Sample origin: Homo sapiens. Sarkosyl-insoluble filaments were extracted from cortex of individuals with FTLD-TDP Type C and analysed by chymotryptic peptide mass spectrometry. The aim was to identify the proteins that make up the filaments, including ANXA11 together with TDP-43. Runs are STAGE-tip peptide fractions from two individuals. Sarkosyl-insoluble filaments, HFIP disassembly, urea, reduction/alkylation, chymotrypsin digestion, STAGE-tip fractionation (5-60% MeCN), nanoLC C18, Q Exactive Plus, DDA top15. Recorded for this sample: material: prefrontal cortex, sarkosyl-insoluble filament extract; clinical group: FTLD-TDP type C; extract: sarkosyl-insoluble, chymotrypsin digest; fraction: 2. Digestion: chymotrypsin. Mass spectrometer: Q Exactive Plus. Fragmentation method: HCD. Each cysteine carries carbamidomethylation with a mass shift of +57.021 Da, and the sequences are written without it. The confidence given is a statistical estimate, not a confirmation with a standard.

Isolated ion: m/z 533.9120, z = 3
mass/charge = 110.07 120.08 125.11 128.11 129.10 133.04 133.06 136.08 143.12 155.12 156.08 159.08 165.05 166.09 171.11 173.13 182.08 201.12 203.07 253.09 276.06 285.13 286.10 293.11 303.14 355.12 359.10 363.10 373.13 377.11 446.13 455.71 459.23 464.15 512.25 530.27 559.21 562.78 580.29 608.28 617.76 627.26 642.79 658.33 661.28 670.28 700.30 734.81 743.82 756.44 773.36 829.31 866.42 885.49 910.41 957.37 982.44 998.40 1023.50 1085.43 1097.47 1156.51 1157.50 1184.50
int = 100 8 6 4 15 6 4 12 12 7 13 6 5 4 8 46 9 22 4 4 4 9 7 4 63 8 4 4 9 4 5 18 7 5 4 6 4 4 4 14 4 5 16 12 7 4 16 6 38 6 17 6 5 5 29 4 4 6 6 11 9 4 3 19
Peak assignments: 166.09 is y1, 303.14 is y2, 459.23 is y4, 530.27 is y5, 658.33 is y7, 773.36 is y8, 910.41 is y9, 455.71 is y9²⁺, 1023.50 is y10, 512.25 is y10²⁺, 562.78 is y11²⁺, 642.79 is y12²⁺, 700.30 is y13²⁺, 743.82 is y14²⁺, 201.12 is b2, 285.13 is y2-H2O, 734.81 is y14-H2O²⁺, 559.21 is b5-H2O, 173.13 is a2, 203.07 is SD internal, 253.09 is HD internal, 276.06 is DC internal, 359.10 is DCT-H2O internal, 363.10 is SDC internal, 377.11 is DCT internal, 464.15 is SDCT internal, 110.07 is imm(H), 120.08 is imm(F), 133.04 is imm(C(cam))
Call: LSDCTIHDGAAGVHF
Est. probability: 0.99
Modifications: only the fixed ones; Formula: C68H102N20O23S; Calculated monoisotopic mass: 1598.7147 Da; Mass error: -0.4 ppm; Matched intensity: 65%; Backbone bonds with an ion: 12 of 14; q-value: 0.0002; Order taken from the database: G9-A10, G12-V13